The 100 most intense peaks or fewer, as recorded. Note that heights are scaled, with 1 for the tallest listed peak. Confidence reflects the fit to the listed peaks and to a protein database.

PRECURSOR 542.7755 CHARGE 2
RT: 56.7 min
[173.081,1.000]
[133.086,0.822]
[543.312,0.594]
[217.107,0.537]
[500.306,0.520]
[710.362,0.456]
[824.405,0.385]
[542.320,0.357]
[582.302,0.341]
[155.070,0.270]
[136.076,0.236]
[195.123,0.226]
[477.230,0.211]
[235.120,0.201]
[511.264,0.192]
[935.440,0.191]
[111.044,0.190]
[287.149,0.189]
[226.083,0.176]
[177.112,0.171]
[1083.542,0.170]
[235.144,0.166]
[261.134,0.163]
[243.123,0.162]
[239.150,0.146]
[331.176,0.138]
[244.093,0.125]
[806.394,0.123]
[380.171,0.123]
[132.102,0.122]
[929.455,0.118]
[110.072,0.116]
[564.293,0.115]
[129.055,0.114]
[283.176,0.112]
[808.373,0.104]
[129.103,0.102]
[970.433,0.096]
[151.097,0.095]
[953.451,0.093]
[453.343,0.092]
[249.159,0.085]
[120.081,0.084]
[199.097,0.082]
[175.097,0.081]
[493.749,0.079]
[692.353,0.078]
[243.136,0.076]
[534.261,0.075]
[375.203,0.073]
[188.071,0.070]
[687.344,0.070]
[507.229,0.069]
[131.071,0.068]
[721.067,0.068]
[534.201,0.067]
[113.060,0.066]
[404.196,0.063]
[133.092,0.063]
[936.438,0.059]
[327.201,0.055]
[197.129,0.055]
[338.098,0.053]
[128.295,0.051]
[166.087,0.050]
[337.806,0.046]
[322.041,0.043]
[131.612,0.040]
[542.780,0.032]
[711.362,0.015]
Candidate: HPYLAQNEL
Assignment confidence: 0.99
PTMs: none
Intensity explained: 33%
Bond coverage: 6 of 8
Protein match: Aldo-keto reductase family 1 member A1 (AKR1A1, P14550)
Position in protein: 188-196
Taxon: Homo sapiens
Order not shown by the fragments: H1-P2, Y3-L4
Peak identities: 110.072 = imm H; 132.102 = y1; 136.076 = imm Y; 217.107 = b2-H2O; 235.120 = b2; 243.136 = y2-H2O; 380.171 = b3-H2O; 404.196 = b7-NH3^2+; 477.230 = b8^2+; 511.264 = b4; 534.261 = parent-NH3^2+; 564.293 = b5-H2O; 582.302 = b5; 687.344 = internal-PYLAQN; 692.353 = b6-H2O; 710.362 = b6; 711.362 = b6 isotope; 806.394 = b7-H2O; 824.405 = b7; 935.440 = b8-H2O; 936.438 = b8-H2O isotope; 953.451 = b8

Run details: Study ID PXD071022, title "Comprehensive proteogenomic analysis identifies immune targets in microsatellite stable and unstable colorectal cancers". organism=Homo sapiens. Experimental condition: material: primary tumor tissue (colon); clinical group: mucinous adenocarcinoma; extract: HLA class I peptides (W6/32 immunoprecipitation). The workflow contained no protease digestion step. Instrument: Orbitrap Ascend.